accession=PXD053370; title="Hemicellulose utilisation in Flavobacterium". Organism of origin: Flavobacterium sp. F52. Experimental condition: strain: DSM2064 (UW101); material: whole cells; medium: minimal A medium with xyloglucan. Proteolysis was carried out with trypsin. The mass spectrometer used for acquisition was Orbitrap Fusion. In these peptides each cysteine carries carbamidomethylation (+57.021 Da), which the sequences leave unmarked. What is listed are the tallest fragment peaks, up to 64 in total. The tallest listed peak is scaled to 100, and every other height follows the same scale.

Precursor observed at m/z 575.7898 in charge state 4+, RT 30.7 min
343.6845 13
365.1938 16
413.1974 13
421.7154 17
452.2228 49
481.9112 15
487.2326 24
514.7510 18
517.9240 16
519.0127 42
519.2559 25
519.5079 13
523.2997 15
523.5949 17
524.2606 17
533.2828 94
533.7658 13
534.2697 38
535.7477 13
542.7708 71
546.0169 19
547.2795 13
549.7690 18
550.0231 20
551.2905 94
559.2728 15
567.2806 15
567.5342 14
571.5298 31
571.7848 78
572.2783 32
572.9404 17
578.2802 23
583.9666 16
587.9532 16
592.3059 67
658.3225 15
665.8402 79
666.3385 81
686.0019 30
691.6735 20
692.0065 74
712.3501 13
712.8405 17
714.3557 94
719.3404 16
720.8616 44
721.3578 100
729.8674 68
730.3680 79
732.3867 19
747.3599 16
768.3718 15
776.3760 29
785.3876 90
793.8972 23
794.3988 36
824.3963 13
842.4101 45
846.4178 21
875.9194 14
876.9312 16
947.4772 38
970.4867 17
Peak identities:
747.3599,y_6+
947.4772,y_8+
542.7708,y_9++
592.3059,y_10++
665.8402,y_11++
729.8674,y_12++
793.8972,y_13++
691.6735,y_17+++
547.2795,y_18++++
365.1938,b_3+
452.2228,b_4+
551.2905,b_5+
714.3557,b_6+
842.4101,b_7+
421.7154,b_7++
559.2728,b_9++
533.7658,y_9-H2O++
720.8616,y_12-H2O++
721.3578,y_12-NH3++
785.3876,y_13-NH3++
533.2828,b_5-H2O+
534.2697,b_5-NH3+
824.3963,b_7-H2O+
413.1974,b_7-NH3++
719.3404,b_12-NH3++
523.2997,a_5+
571.5298,p-NH3++++
519.2559,internal VYQQ
571.7848,p-NH3++++ iso1
666.3385,y_11++ iso1
730.3680,y_12++ iso1
794.3988,y_13++ iso1
Candidate: NIHSVYQQFVHTVENNKDK
Assignment confidence: 99%
Alternatives: -
Modified residues: none; Monoisotopic mass: 2299.1345 Da; Measured neutral mass: 2299.130 Da; Residues whose order the peaks leave open: T12-V13, E14-K19